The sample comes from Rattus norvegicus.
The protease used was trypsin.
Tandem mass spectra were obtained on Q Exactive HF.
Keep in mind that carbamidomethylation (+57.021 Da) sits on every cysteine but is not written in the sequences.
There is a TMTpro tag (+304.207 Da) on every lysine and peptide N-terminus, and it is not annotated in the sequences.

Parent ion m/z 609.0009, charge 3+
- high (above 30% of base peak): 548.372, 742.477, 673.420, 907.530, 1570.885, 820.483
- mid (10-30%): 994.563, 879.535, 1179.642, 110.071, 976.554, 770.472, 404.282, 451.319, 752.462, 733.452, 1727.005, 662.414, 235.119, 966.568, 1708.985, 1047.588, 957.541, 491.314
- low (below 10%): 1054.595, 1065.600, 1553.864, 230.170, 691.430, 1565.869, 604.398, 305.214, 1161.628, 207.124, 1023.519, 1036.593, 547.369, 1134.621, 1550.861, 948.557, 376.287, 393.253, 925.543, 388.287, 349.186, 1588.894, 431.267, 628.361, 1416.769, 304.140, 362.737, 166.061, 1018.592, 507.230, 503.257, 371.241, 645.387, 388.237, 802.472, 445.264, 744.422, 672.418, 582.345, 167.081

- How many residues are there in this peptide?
  Residue count: 11.

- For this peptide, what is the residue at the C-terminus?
  Lysine, i.e. K.

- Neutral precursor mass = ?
  1823.981 Da, obtained as 3 × (m/z − 1.00728).

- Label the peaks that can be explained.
  y1 +K at 451.319 | y2 +P at 548.372 | y3 +N at 662.414 | y4 +A at 733.452 | y5 +S at 820.483 | y6 +H at 957.541 | y7 +P at 1054.595 | b1 +V at 404.282 | b2 +S at 491.314 | b3 +L at 604.398 | b6^2 +S[Phospho]PH at 503.257 | y3-17 at 645.387 | y5-18 at 802.472 | y7-18 at 1036.593 | b4-98 at 673.420 | b5-98 at 770.472 | b6-98 at 907.530 | b7-98 at 994.563 | b8-98 at 1065.600 | b9-98 at 1179.642 | a1 at 376.287 | internal PH-28 at 207.124 | internal PH at 235.119 | internal PHSAN at 507.230 | immonium H at 110.071 | intact tag at 305.214

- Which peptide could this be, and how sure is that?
  1. VSLS[Phospho]PHSANPK	secure